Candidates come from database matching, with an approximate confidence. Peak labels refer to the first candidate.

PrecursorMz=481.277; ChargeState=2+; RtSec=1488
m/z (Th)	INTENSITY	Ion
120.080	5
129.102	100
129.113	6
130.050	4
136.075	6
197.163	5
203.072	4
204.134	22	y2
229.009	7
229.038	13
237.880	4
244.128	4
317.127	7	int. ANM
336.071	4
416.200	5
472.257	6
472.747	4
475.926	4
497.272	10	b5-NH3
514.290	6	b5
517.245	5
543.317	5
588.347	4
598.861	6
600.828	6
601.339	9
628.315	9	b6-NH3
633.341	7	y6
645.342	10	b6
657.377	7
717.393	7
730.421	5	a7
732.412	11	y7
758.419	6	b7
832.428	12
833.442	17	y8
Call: KTVANMIKG
Certainty: 99%
Could also be: none in contention
Calculated mass: 960.5426 Da | Matched intensity: 31% | Measured neutral mass: 960.539 Da | Residues whose order the peaks leave open: A4-N5, K8-G9

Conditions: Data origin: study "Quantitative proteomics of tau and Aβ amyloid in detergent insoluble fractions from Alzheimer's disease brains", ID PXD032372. This one is from Homo sapiens. Sarkosyl-insoluble pellets from frontal cortex of Alzheimer's disease brains were analysed by quantitative proteomics to measure amyloid-beta and tau peptides and their modifications. All runs are from AD brains; there is no control group. Sample conditions: material: frontal cortex; clinical group: Alzheimer's disease. Proteins were cut into peptides with Lys-N. How were the spectra acquired? On Orbitrap Eclipse, using HCD.